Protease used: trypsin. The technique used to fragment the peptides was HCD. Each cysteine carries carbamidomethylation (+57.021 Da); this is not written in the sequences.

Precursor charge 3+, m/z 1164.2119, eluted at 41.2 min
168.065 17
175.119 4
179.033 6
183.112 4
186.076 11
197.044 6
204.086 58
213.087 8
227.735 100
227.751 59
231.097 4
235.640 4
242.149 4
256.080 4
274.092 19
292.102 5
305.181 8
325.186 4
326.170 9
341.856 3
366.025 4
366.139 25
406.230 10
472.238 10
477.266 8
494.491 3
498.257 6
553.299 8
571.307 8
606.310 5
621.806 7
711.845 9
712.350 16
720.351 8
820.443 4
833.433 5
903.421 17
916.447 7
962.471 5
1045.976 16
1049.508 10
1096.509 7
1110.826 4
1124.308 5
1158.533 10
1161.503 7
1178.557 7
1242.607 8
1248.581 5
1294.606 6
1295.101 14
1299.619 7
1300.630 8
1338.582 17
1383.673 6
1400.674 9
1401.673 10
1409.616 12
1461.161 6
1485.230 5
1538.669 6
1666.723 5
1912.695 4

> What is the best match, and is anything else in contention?
VTEAAVSNMPEGLTPDLVQEACESELNEATGTK
Estimated probability: 0.99
Not ruled out: none

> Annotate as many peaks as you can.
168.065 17 none
175.119 4 none
179.033 6 none
183.112 4 b2-H2O
186.076 11 none
197.044 6 none
204.086 58 none
213.087 8 none
227.735 100 none
227.751 59 none
231.097 4 none
235.640 4 none
242.149 4 int. AAV
256.080 4 none
274.092 19 none
292.102 5 none
305.181 8 y3
325.186 4 none
326.170 9 int. PDL
341.856 3 none
366.025 4 none
366.139 25 none
406.230 10 y4
472.238 10 b5
477.266 8 y5
494.491 3 none
498.257 6 int. PEGLT
553.299 8 b6-H2O
571.307 8 b6
606.310 5 y6
621.806 7 none
711.845 9 none
712.350 16 none
720.351 8 y7
820.443 4 none
833.433 5 y8
903.421 17 b9
916.447 7 none
962.471 5 y9
1045.976 16 y19(2+)
1049.508 10 y10
1096.509 7 y20(2+)
1110.826 4 none
1124.308 5 none
1158.533 10 p-NH3(3+)
1161.503 7 none
1178.557 7 y11
1242.607 8 none
1248.581 5 none
1294.606 6 y24(2+)
1295.101 14 y24(2+) isotope
1299.619 7 b13
1300.630 8 b13 isotope
1338.582 17 y12
1383.673 6 none
1400.674 9 b14
1401.673 10 b14 isotope
1409.616 12 y13
1461.161 6 none
1485.230 5 none
1538.669 6 y14
1666.723 5 y15
1912.695 4 none

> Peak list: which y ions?
y3, y4, y5, y6, y7, y8, y9, y10, y11, y12, y13, y14, y15, y19, y20 and y24.

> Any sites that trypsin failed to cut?
There are none.